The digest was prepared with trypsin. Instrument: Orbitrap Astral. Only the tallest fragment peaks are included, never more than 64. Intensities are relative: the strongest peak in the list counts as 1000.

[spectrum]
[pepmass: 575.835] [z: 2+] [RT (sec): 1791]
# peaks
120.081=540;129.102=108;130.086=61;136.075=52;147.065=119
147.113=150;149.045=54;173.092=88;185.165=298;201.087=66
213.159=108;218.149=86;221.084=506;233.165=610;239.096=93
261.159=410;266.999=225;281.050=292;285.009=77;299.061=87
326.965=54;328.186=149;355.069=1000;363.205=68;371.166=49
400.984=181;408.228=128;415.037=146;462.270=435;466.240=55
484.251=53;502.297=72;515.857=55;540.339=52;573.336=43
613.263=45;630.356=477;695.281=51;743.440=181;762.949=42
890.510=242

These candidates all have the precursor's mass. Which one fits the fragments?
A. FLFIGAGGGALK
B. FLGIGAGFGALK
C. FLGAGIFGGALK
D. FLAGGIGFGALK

It's A: FLFIGAGGGALK.

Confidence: secure
Identified fragments: F immonium 120.08, y1-H2O 129.10, y1-NH3 130.09, y1 147.11, a2 233.17, b2 261.16, b3 408.23, y6 502.30, y7 573.34, y8 630.36, y9 743.44, y10 890.51